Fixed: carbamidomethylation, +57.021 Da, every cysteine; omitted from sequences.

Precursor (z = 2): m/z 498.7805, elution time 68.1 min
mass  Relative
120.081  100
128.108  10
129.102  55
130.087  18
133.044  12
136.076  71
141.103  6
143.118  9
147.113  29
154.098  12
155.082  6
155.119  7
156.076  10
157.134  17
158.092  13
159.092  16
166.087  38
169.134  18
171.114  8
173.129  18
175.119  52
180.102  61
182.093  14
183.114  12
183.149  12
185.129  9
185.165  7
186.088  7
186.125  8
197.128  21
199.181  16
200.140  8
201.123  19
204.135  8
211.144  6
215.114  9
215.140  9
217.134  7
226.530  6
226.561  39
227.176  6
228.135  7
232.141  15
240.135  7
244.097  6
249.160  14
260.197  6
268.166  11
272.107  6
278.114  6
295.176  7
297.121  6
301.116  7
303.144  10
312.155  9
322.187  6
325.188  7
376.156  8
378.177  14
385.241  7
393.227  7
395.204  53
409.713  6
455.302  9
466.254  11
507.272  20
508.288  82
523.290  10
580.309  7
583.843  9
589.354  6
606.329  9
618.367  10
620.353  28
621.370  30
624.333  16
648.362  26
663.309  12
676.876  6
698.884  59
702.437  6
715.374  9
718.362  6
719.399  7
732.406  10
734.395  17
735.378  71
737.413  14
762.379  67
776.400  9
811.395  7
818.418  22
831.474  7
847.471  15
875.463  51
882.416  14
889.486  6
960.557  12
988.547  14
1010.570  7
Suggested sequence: KVNIYNVF, tentative, 60%
Measured neutral mass: 995.546 Da
Fragment ions: y1 (166.087) | b4 (455.302) | b5 (618.367) | b6 (732.406) | b7 (831.474) | b2-NH3 (211.144) | b3-NH3 (325.188) | b6-NH3 (715.374) | Imm-F (120.081) | Imm-Y (136.076)

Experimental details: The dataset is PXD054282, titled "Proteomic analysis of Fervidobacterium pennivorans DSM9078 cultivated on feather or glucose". Material from Fervidobacterium pennivorans DSM 9078 was analysed. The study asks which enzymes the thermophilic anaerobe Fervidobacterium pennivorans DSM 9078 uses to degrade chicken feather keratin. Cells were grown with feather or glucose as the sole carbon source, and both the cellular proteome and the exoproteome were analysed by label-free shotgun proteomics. Conditions of this sample: strain: DSM 9078; genome: CP003260. Proteins were proteolysed with trypsin. Instrument = Orbitrap Exploris 480.